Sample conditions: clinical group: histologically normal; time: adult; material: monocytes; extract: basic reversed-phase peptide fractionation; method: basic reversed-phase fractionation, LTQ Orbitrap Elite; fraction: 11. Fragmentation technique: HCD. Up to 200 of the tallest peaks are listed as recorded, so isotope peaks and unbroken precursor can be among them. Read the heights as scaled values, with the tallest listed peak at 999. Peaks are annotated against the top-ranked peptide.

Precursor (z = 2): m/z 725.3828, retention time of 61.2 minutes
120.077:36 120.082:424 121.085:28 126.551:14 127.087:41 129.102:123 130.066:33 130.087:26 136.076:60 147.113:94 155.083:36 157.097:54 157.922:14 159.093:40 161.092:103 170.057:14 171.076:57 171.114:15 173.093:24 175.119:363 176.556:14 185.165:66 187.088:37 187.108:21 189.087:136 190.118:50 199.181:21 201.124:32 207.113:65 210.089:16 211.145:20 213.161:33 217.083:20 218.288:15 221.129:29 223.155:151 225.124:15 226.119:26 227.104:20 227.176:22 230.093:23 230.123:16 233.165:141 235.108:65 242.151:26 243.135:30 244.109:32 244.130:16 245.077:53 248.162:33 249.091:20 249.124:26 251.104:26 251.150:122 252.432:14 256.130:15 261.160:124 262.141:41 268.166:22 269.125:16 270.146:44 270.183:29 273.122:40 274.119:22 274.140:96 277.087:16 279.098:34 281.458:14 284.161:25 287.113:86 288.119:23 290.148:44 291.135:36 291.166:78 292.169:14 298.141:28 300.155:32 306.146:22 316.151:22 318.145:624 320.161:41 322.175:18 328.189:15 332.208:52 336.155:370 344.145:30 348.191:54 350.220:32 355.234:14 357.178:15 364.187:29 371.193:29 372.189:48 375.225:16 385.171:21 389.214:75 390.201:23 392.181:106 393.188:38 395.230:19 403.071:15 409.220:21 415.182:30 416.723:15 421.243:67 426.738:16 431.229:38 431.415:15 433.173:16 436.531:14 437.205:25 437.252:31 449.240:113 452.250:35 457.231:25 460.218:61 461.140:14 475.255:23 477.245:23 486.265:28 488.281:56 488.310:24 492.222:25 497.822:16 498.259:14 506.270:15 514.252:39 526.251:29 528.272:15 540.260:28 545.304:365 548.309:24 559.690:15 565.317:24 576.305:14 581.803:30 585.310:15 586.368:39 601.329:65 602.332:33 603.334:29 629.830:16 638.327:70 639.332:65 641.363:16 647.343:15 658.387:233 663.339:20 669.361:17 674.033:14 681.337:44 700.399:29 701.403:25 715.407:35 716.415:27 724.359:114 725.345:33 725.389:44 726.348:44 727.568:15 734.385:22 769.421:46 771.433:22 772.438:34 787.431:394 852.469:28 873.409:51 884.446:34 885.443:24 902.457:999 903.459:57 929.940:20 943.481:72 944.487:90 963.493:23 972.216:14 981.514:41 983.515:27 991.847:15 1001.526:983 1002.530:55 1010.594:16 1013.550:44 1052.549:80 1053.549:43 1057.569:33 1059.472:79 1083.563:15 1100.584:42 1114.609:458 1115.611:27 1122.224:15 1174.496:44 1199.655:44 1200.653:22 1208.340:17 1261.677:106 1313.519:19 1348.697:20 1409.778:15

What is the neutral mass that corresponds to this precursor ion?
1448.751 Da; that is (m/z − 1.00728) times 2.

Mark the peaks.
immonium F 120.08
immonium F+i 121.09
internal-GV-28 129.10
internal-GV 157.10
a2 161.09
b2-18 171.08
internal-LG 171.11
y1 175.12
internal-LV-28 185.17
b2 189.09
internal-SF-28 207.11
internal-LV 213.16
internal-DE-28 217.08
internal-EL-18 225.12
internal-FL-28 233.17
internal-SF 235.11
internal-EL 243.14
internal-DE 245.08
internal-FL 261.16
internal-LGV 270.18
y2-17 273.12
y2 290.15
internal-ELG 300.16
b3-18 318.15
internal-LVD 328.19
b3 336.16
internal-VDE 344.15
internal-SFL 348.19
internal-GVVD 371.19
y3-17 372.19
y3 389.21
internal-DELG 415.18
a4 421.24
b4-18 431.23
b4 449.24
internal-LVDE 457.23
internal-FLVD 475.26
y4 488.28
y5-17 528.27
y5 545.30
b5 548.31
y6-17 641.36
y6 658.39
b6 663.34
y7-18 769.42
y7 787.43
y8-18 884.45
y8-18+i 885.44
y8 902.46
y8+i 903.46
y9-18 983.52
y9 1001.53
y9+i 1002.53
y10 1114.61
y10+i 1115.61
y11 1261.68

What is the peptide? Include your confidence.
TSFLVDELGVVDR [very high]

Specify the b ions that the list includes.
b2, b3, b4, b5 and b6.